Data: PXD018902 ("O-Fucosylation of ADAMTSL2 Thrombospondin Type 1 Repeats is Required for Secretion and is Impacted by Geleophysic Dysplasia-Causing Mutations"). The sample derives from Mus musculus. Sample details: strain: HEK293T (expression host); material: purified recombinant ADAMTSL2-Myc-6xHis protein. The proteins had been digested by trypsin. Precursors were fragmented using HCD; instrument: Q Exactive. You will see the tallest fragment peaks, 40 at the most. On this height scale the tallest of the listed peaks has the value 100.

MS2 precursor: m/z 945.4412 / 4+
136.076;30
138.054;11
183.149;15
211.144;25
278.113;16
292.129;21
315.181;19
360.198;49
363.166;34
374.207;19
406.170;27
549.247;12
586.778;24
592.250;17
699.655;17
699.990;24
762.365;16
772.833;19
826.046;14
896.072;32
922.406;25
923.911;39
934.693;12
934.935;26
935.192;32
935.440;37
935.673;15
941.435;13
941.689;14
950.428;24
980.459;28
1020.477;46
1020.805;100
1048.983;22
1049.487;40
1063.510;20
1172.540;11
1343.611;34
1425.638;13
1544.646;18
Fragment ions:
* 360.198 = y3
* 762.365 = y7
* 922.406 = y8
* 1172.540 = y10
* 586.778 = y10(2+)
* 1544.646 = y13
* 772.833 = y13(2+)
* 923.911 = y16(2+)
* 980.459 = y17(2+)
* 1048.983 = y18(2+)
* 699.655 = y18(3+)
* 1343.611 = y23(2+)
* 896.072 = y23(3+)
* 950.428 = y24(3+)
* 1020.477 = y26(3+)
* 278.113 = b2
* 406.170 = b3
* 592.250 = b4
* 183.149 = PL-28 internal
* 211.144 = PL internal
* 292.129 = YQ internal
* 315.181 = WK internal
* 374.207 = PLY internal
* 136.076 = Imm-Y
* 699.990 = y18(3+) isotope
* 1020.805 = y26(3+) isotope
* 1049.487 = y18(2+) isotope
Best candidate: [Carbamyl]-AYQWKPLYPDDYVHISSKPC[Carbamidomethyl]DLHC[Carbamidomethyl]STVDGQR (0.40); else anything else (0.60)
Neutral mass: 3777.736 Da